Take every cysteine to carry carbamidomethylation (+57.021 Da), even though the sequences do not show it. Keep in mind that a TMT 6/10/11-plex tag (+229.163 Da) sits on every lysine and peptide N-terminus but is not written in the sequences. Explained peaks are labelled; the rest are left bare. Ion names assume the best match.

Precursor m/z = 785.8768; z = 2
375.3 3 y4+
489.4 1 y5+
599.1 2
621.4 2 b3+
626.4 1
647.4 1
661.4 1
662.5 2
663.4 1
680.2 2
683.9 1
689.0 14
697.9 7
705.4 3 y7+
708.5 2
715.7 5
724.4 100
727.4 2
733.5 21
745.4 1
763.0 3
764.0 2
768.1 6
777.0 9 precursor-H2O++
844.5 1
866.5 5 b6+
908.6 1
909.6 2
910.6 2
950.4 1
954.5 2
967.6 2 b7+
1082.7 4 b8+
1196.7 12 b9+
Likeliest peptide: DYLSSATDNPTAS
Confidence in the match: 90%
Elemental formula: C63[13C]4H104N15[15N]O27; Monoisotopic mass: 1569.7361 Da; Precursor error: +1.9 ppm; Protein's organism: Homo sapiens; Specificity: one end was not made by the enzyme; Residues the ladder does not order: D1-L3, S4-A6, P10-S13

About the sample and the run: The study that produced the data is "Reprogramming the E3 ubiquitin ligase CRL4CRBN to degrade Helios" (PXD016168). The sample was taken from Homo sapiens. Sample conditions: run type: fraction series; strain: Jurkat; material: cells; health: T-cell acute lymphoblastic leukemia cell line; time: 4 hours; tmt channels: vehicle (DMSO) x3, ALV1 1 µM, ALV2 1 µM; fraction: 20. Digestion enzyme: trypsin. Precursors were fragmented using CID; instrument: Orbitrap Fusion Lumos. MS2 resolution: low (0.5 m/z tolerance).